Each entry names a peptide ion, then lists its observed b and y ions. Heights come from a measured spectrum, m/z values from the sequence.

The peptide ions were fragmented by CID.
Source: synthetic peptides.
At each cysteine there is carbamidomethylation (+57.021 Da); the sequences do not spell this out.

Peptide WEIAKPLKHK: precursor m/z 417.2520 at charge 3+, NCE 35
[147.11:0.02] y1
[206.64:0.01] y3^2+
[263.18:0.01] y4^2+
[284.17:0.03] y2
[311.71:0.06] y5^2+
[314.68:0.01] b5^2+
[316.13:0.33] b2
[363.20:0.01] b6^2+
[375.75:0.02] y6^2+
[411.27:1.00] y7^2+
[419.74:0.01] b7^2+
[429.21:0.03] b3
[467.81:0.63] y8^2+
[483.79:0.02] b8^2+
[500.25:0.02] b4
[525.35:0.03] y4
[532.33:0.23] y9^2+
[552.32:0.19] b9^2+
[622.40:0.07] y5
[628.35:0.01] b5
[725.40:0.01] b6
[750.50:0.01] y6
[821.54:0.01] y7
[838.48:0.01] b7
[966.58:0.01] b8

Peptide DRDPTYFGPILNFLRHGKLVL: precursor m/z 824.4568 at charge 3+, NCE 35
[265.19:0.01] y5^2+
[272.14:0.03] b2
[344.25:0.01] y3
[387.16:0.15] b3
[411.77:0.01] y7^2+
[448.20:0.01] b7^2+
[468.31:0.02] y8^2+
[472.35:0.02] y4
[476.71:0.02] b8^2+
[484.22:0.01] b4
[525.24:0.05] b9^2+
[529.37:0.03] y5
[541.85:0.02] y9^2+
[581.78:0.03] b10^2+
[585.26:0.02] b5
[598.87:0.01] y10^2+
[638.32:0.03] b11^2+
[655.41:0.02] y11^2+
[666.43:0.07] y6
[695.34:0.09] b12^2+
[711.95:0.03] y12^2+
[748.33:1.00] b6
[788.99:0.05] y14^2+
[862.52:0.04] y15^2+
[895.39:0.12] b7
[935.61:0.08] y8
[952.42:0.19] b8
[972.00:0.20] b16^2+
[994.58:0.01] y17^2+
[1000.51:0.11] b17^2+
[1049.47:0.02] b9
[1082.68:0.04] y9
[1100.62:0.03] y19^2+
[1162.55:0.10] b10
[1170.63:0.01] b20^2+
[1178.67:0.04] y20^2+
[1196.73:0.09] y10
[1275.64:0.03] b11
[1309.81:0.03] y11
[1389.68:0.02] b12
[1422.89:0.01] y12
[1519.95:0.01] y13
[1536.75:0.01] b13
[1576.97:0.01] y14
[1649.83:0.01] b14
[1988.15:0.01] y17

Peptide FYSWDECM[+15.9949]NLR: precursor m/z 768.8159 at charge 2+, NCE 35
[288.20:0.09] y2
[311.14:0.18] b2
[355.16:0.01] y5^2+
[398.17:0.14] b3
[402.25:0.12] y3
[477.19:0.03] y7^2+
[549.28:0.13] y4
[570.23:0.12] y8^2+
[584.25:0.03] b4
[613.75:0.66] y9^2+
[695.28:0.17] y10^2+
[699.28:0.15] b5
[709.31:0.43] y5
[828.32:0.05] b6
[838.35:0.39] y6
[953.38:0.98] y7
[988.35:0.05] b7
[1135.39:0.04] b8
[1139.46:0.41] y8
[1226.49:1.00] y9
[1249.43:0.04] b9
[1362.51:0.15] b10
[1389.56:0.02] y10

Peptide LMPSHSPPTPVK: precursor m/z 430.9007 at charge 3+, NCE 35
[147.11:0.01] y1
[172.12:0.01] y3^2+
[245.13:1.00] b2
[246.18:0.13] y2
[319.70:0.04] y6^2+
[327.16:0.02] b6^2+
[342.18:0.01] b3
[363.21:0.02] y7^2+
[375.68:0.02] b7^2+
[444.28:0.01] y4
[475.26:0.02] y9^2+
[541.33:0.02] y5
[566.28:0.01] b5
[572.79:0.01] b11^2+
[589.31:0.11] y11^2+
[638.39:0.05] y6
[653.31:0.01] b6
[725.42:0.02] y7
[949.51:0.01] y9

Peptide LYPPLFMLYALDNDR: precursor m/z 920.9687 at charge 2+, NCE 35
[277.15:0.01] b2
[290.15:0.01] y2
[374.21:0.01] b3
[404.19:0.01] y3
[519.22:0.02] y4
[632.30:0.01] y5
[703.34:0.01] y6
[731.41:0.01] b6
[782.90:1.00] y13^2+
[862.45:0.01] b7
[864.43:0.01] y14^2+
[866.40:0.02] y7
[975.54:0.01] b8
[979.48:0.01] y8
[1110.52:0.02] y9
[1138.60:0.01] b9
[1209.64:0.01] b10
[1257.59:0.01] y10
[1322.72:0.01] b11
[1437.75:0.01] b12
[1467.73:0.01] y12
[1551.79:0.01] b13
[1564.78:0.02] y13
[1666.82:0.01] b14

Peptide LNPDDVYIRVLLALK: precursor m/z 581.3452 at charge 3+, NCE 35
[166.12:0.01] y3^2+
[228.13:1.00] b2
[260.20:0.01] y2
[279.20:0.01] y5^2+
[325.19:0.01] b3
[331.23:0.01] y3
[406.79:0.04] y7^2+
[440.21:0.01] b4
[444.32:0.02] y4
[463.33:0.04] y8^2+
[543.78:0.28] b9^2+
[555.24:0.05] b5
[557.40:0.03] y5
[593.32:0.01] b10^2+
[594.40:0.19] y10^2+
[649.86:0.01] b11^2+
[651.91:0.21] y11^2+
[654.31:0.02] b6
[656.47:0.02] y6
[709.42:0.09] y12^2+
[741.92:0.03] b13^2+
[798.46:0.01] b14^2+
[814.97:0.29] y14^2+
[817.37:0.01] b7
[925.66:0.01] y8
[930.46:0.01] b8
[1086.56:0.01] b9
[1088.72:0.01] y9
[1185.63:0.01] b10
[1187.79:0.01] y10
[1411.79:0.01] b12

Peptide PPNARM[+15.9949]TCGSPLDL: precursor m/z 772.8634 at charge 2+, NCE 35
[247.13:0.03] y2
[309.16:0.06] b3
[360.21:0.03] y3
[380.19:0.04] b4
[392.69:0.01] b7^2+
[457.27:0.64] y4
[472.71:0.03] b8^2+
[501.22:0.04] b9^2+
[536.29:0.18] b5
[544.30:0.08] y5
[544.73:0.20] b10^2+
[583.27:0.05] y10^2+
[593.26:0.10] b11^2+
[601.32:0.12] y6
[649.80:0.39] b12^2+
[675.81:1.00] y12^2+
[683.33:0.10] b6
[724.34:0.41] y13^2+
[761.35:0.05] y7
[784.38:0.04] b7
[862.40:0.04] y8
[944.41:0.05] b8
[1001.43:0.09] b9
[1009.43:0.03] y9
[1088.46:0.57] b10
[1165.53:0.04] y10
[1185.51:0.02] b11
[1236.57:0.06] y11
[1298.60:0.02] b12
[1350.61:0.05] y12
[1413.62:0.01] b13
[1447.67:0.04] y13